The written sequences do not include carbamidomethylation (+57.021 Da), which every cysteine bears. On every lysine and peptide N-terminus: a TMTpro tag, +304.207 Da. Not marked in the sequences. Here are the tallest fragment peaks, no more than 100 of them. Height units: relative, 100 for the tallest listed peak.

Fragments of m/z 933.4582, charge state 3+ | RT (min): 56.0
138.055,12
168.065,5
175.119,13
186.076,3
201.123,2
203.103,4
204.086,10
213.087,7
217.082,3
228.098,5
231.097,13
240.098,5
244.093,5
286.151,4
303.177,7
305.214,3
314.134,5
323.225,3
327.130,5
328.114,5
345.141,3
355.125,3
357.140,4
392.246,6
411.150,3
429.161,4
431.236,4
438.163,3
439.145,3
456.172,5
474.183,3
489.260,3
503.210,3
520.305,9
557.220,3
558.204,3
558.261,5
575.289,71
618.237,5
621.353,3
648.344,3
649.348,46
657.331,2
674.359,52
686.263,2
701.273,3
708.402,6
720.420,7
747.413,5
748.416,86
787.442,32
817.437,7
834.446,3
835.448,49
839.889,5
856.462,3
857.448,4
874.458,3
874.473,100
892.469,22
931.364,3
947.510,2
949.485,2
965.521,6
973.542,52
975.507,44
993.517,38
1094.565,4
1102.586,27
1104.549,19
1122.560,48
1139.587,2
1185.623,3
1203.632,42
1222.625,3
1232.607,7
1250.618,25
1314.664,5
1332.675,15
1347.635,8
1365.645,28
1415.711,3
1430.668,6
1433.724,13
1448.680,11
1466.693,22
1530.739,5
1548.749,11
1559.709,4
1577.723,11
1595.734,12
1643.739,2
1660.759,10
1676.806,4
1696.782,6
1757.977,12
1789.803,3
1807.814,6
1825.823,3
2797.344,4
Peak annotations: 175.119 is y1 +R, 303.177 is y2 +Q, 431.236 is y3 +Q, 575.289 is y5 +SG, 674.359 is y6 +V, 787.442 is y7 +L, 874.473 is y8 +S, 973.542 is y9 +V, 1102.586 is y10 +E, 1203.632 is y11 +T, 1332.675 is y12 +E, 1433.724 is y13 +T, 1548.749 is y14 +D, 1676.806 is y15 +Q, 392.246 is b1 +S, 520.305 is b2 +Q, 649.348 is b3 +E, 748.416 is b4 +V, 835.448 is b5 +S, 892.469 is b6 +G, 993.517 is b7 +T, 1122.560 is b8 +E, 1250.618 is b9 +Q, 1365.645 is b10 +D, 1466.693 is b11 +T, 1595.734 is b12 +E, 1696.782 is b13 +T, 1825.823 is b14 +E, 286.151 is y2-17, 558.261 is y5-17, 657.331 is y6-17, 856.462 is y8-18, 857.448 is y8-17, 1185.623 is y11-18, 1314.664 is y12-18, 1415.711 is y13-18, 1530.739 is y14-18, 817.437 is b5-18, 874.458 is b6-18, 975.507 is b7-18, 1104.549 is b8-18, 1232.607 is b9-18, 1347.635 is b10-18, 1448.680 is b11-18, 1577.723 is b12-18, 1807.814 is b14-18, 621.353 is a3, 720.420 is a4, 965.521 is a7, 1094.565 is a8, 1222.625 is a9, 201.123 is internal SL, 203.103 is internal TE-28, 213.087 is internal TE-18, 217.082 is internal DT, 231.097 is internal TE, 244.093 is internal QD, 327.130 is internal QDT-18, 345.141 is internal QDT, 474.183 is internal TEQD, 305.214 is whole tag
Call: SQEVSGTEQDTETEVSLVSGQQR
Estimated probability: 0.99
Could also be: none in contention
Modifications: only the fixed ones; Molecular formula: C107[13C]7H189N31[15N]2O48; Explained intensity: 86%; Bonds covered: 21 of 22; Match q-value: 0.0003; Precursor neutral mass: 2797.353 Da; Order not shown by the fragments: S19-G20

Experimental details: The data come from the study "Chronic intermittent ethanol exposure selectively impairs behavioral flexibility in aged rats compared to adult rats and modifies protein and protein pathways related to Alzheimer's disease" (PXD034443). Sampled organism(s): Rattus norvegicus. Protein cleavage by trypsin. Analysis was carried out on Q Exactive HF.